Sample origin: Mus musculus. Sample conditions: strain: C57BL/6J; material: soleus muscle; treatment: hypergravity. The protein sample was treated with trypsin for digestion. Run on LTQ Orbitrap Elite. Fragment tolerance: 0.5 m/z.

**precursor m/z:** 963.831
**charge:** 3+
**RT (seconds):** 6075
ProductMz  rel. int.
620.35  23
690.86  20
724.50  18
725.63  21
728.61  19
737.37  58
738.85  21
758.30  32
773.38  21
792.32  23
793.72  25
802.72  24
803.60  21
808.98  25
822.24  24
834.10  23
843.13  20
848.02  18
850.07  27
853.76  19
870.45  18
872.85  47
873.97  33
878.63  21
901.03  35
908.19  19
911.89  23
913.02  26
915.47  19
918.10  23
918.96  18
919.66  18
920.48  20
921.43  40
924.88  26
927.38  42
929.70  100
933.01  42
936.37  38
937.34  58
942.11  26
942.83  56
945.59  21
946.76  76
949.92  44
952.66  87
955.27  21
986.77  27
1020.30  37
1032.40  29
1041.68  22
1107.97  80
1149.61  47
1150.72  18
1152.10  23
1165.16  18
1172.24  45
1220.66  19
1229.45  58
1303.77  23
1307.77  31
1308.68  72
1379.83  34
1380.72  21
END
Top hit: M(+15.99)QGTLEDQIISANPLLEAFGNAK(+57.02)TVR
ID confidence: 65%
Alternatives: another sequence or form (prob. 35%)
Matched peaks: 737.37 [y13++]; 758.30 [b14++]; 773.38 [b7-H2O]; 872.85 [y16++]; 929.70 [y17++]; 1020.30 [y9]; 1032.40 [b9]; 1107.97 [y20++]; 1149.61 [y10]; 1150.72 [y10 isotope]; 1172.24 [y21++]; 1303.77 [b12]; 1307.77 [y24++]; 1308.68 [b24++]